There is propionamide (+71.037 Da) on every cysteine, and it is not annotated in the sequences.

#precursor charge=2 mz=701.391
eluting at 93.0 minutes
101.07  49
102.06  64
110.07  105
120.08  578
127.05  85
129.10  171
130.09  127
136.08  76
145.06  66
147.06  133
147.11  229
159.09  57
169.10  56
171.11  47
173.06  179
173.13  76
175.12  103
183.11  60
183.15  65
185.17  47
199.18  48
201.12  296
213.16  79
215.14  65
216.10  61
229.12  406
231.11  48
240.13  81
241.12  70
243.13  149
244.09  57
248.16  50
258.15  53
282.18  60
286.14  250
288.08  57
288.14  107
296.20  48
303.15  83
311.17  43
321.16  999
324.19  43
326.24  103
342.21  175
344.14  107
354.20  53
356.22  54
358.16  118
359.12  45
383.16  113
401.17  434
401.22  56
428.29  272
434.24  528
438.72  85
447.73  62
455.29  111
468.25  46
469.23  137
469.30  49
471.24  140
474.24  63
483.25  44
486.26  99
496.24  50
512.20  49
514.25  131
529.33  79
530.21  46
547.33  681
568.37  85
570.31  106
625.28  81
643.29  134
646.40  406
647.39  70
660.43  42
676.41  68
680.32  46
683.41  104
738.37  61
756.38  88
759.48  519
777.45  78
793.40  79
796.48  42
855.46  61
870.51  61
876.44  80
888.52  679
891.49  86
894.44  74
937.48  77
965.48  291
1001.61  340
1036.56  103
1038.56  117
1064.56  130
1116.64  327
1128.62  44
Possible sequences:
  GDLDLELVLLCK (high)
Modifications: only the fixed ones
Chemical formula: C62H108N14O20S
Bonds covered: 10 of 11
Peak labels:
321.16: y2+
547.33: y4+
888.52: y7+
434.24: y3+
759.48: y6+
401.17: b4+
229.12: int. DL
646.40: y5+
1001.61: y8+
1116.64: y9+
201.12: int. DL-CO
286.14: b3+
147.11: y1+
173.06: b2+
342.21: int. LDL
129.10: y1-H2O+
243.13: int. LE
471.24: int. LDLE
643.29: b6+
514.25: b5+
130.09: y1-NH3+
358.16: int. DLE
383.16: b4-H2O+
455.29: int. LELV
344.14: int. DLD
288.14: int. LC
326.24: int. LVL
486.26: a5+
756.38: b7+
303.15: y2-H2O+
625.28: b6-H2O+
213.16: int. LV
145.06: a2+
215.14: int. LE-CO
102.06: imm E
870.51: y7-H2O+
855.46: b8+
738.37: b7-H2O+
401.22: int. LLC
356.22: int. LEL
258.15: a3+
496.24: b5-H2O+
185.17: int. LV-CO

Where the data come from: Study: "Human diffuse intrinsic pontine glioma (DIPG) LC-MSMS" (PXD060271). Sample: Homo sapiens. The digest was prepared with trypsin. MS/MS on Q Exactive HF, fragmentation by HCD.